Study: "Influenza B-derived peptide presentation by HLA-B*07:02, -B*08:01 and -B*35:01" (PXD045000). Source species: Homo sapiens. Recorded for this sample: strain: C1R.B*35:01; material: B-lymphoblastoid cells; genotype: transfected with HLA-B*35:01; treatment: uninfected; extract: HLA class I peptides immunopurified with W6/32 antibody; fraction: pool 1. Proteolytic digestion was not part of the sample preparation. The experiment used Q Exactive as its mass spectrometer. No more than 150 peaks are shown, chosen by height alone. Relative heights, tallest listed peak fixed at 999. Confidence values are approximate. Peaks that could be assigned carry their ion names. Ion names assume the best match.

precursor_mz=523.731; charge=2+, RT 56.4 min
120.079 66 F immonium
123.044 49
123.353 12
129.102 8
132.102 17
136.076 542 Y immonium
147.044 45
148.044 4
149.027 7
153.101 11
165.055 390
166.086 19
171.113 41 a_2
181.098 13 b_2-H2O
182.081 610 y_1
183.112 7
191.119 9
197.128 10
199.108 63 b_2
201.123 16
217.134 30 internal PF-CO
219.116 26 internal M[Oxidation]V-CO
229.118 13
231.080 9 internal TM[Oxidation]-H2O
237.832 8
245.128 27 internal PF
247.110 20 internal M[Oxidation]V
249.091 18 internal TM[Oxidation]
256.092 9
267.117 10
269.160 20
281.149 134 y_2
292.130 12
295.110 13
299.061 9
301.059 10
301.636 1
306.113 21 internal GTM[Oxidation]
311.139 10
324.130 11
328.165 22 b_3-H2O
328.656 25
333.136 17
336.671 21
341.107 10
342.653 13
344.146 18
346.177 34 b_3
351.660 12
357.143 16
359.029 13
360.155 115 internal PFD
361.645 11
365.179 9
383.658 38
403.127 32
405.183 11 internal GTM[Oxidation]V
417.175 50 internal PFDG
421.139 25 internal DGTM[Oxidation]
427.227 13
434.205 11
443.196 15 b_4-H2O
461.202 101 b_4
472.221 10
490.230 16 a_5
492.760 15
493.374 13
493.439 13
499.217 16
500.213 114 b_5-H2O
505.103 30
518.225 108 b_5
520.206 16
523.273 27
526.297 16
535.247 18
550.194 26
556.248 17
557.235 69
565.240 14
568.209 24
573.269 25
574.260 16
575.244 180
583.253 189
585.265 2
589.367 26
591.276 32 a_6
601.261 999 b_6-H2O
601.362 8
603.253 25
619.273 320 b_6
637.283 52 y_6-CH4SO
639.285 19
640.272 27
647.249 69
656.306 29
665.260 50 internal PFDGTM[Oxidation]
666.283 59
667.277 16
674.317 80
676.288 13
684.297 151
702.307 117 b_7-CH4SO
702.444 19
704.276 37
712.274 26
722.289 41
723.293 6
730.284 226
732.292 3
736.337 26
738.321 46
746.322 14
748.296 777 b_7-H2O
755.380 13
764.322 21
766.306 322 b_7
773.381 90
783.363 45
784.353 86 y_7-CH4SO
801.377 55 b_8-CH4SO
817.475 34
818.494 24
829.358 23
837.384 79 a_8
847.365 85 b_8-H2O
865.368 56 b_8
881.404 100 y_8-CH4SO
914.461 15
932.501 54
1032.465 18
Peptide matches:
  TPFDGTM[Oxidation]VY	98%
Elemental formula: C47H67N9O16S | Calculated mass: 1045.4426 Da | Bond coverage: 7 of 8 | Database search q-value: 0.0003 | Protein match: Dehydrogenase/reductase SDR family member 12 (DHRS12, A0PJE2) | Residues: 193-201 | Species: Homo sapiens | Measured neutral mass: 1045.447 Da